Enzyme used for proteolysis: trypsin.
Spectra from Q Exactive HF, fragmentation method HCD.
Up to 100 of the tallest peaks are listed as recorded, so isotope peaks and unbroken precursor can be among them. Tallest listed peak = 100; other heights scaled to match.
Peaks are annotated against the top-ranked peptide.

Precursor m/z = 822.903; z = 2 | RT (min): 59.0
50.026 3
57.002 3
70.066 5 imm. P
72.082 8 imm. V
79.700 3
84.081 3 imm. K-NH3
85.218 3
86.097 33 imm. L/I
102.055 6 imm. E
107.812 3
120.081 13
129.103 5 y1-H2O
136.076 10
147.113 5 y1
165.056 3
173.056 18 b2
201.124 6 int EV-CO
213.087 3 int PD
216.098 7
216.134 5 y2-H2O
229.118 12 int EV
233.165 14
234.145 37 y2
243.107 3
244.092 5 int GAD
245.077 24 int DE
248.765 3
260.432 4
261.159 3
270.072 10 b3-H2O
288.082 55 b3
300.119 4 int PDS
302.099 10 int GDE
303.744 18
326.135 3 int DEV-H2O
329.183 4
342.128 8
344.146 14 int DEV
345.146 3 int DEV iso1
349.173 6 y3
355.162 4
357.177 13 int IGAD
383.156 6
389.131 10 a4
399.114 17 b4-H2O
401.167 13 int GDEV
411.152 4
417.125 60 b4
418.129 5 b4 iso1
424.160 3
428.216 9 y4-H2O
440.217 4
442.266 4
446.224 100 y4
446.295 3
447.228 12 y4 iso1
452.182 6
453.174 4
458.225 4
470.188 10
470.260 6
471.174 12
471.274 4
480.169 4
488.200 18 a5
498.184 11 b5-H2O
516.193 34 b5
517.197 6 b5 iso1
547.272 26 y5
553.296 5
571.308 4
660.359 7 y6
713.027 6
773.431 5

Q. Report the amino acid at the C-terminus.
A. K (lysine).

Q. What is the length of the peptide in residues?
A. A total of 16 residues.

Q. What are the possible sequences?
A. DGDEVIGADILTPDSK
Reliability: confident, 99%

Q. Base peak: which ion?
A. The annotation at m/z 446.224 is y4, which stands for the last 4 residues (PDSK), charge 1+.

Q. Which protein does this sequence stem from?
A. DNA gyrase subunit A (gyrA, A0A3F3H0R1), residues 697 to 712.

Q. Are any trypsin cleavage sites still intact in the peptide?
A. Zero.